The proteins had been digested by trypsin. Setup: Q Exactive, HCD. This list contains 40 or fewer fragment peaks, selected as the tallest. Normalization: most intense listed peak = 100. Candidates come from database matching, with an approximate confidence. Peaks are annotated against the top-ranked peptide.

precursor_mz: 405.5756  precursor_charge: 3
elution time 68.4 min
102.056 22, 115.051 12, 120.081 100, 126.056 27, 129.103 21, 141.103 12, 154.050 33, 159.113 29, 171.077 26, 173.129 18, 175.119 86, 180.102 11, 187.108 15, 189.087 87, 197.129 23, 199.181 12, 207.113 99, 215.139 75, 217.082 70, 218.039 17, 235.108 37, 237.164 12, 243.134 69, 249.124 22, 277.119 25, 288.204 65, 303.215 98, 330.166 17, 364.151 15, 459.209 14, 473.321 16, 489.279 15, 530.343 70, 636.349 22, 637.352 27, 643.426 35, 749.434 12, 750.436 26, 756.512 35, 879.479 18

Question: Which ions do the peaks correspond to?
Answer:
| m/z | ion |
|---|---|
| 175.12 | y1 |
| 288.20 | y2 |
| 530.34 | y3 |
| 643.43 | y4 |
| 756.51 | y5 |
| 217.08 | b2 |
| 330.17 | b3 |
| 459.21 | b4 |
| 189.09 | a2 |
| 102.06 | imm(E) |

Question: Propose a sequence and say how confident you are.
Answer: SELELLK(gg)LR
Match probability: 99%